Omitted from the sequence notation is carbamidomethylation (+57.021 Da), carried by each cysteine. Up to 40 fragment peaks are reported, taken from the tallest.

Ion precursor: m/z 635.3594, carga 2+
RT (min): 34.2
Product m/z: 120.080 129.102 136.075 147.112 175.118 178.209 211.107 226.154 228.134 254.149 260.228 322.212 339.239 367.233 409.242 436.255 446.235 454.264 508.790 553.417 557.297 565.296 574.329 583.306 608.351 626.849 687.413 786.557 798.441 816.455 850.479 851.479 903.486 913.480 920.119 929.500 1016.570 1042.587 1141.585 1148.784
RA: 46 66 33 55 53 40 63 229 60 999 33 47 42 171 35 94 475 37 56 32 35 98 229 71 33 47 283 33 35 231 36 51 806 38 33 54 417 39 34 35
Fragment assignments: 175.118: y1, 226.154: a2, 228.134: int NI, 254.149: b2, 339.239: a3, 367.233: b3, 436.255: b4-H2O, 446.235: y4, 454.264: b4, 508.790: y9²⁺, 557.297: y5-NH3, 565.296: b5-H2O, 574.329: y5, 583.306: b5, 626.849: precursor-NH3²⁺, 687.413: y6, 798.441: y7-H2O, 816.455: y7, 903.486: y8, 1016.570: y9
Top hit: [Delta:H(2)C(2)]-LNISEIKPSSR
P(correct): 85%
Other possibilities: anything else (15%)
PTMs: an acetaldehyde adduct on the N-terminus
Monoisotopic mass: 1268.7089 Da
Explained intensity: 84%
Backbone bonds with an ion: 7 of 10
From protein: Probable ATP-binding protein YbiT (Fjoh_4550, A5FB71)
Residues: 290-300
Species: Flavobacterium johnsoniae
Residues whose order the peaks leave open: L1-N2, P8-S10

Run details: The sample analysed here came from Flavobacterium johnsoniae UW101. Proteins were cut into peptides with trypsin. What were the spectra measured on? Orbitrap Fusion Lumos.